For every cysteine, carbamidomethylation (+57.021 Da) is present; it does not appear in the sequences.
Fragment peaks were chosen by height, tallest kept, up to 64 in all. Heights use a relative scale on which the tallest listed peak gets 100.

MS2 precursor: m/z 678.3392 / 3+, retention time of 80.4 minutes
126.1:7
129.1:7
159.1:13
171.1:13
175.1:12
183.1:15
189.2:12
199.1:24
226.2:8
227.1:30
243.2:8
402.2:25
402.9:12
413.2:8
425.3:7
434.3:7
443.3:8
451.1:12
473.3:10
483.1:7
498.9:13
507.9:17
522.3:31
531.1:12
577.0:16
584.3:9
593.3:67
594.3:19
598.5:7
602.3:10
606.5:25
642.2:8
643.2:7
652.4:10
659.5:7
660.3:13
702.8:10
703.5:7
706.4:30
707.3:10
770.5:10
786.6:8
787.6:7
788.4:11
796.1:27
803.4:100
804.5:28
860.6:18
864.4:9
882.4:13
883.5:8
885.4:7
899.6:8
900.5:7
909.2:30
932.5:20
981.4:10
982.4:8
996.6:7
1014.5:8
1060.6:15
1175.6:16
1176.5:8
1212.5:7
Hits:
- ESPEWTKDKEPLAAFER - confident
Share of listed intensity explained: 61%
Bonds covered: 14 of 16
Species: Solanum lycopersicum
Measured neutral mass: 2031.996 Da
What each peak is:
* 159.1 = immonium W
* 175.1 = y1+
* 189.2 = a2+
* 199.1 = b2-H2O+
* 226.2 = y3++
* 402.2 = y7++
* 425.3 = b4-H2O+
* 434.3 = y3-NH3+
* 443.3 = b4+ or b11+++
* 451.1 = y3+
* 522.3 = y4+
* 531.1 = y9++ or y13+++
* 593.3 = y5+
* 594.3 = y5+ M+1
* 652.4 = y11++
* 702.8 = y12++
* 706.4 = y6+
* 707.3 = y6+ M+1
* 796.1 = y13++
* 803.4 = y7+
* 804.5 = y7+ M+1
* 860.6 = y14++
* 909.2 = y15++
* 932.5 = y8+
* 1060.6 = y9+
* 1175.6 = y10+
* 1176.5 = y10+ M+1
* 1212.5 = b10-H2O+

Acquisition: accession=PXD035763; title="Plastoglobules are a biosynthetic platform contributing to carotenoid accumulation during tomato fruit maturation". The sample material stems from Solanum lycopersicum. Plastoglobules were isolated from chloroplasts of mature green tomato fruit and chromoplasts of ripe red fruit. Their proteomes were compared to test whether chromoplast plastoglobules act as a carotenoid biosynthesis platform. Two independent biological replicates were analysed per plastid type. Sample details: strain: Micro-Tom; material: fruit plastoglobules. Proteins were digested with trypsin. The spectra were recorded on Orbitrap Exploris 480. Expect fragment mass errors of up to 0.5 m/z.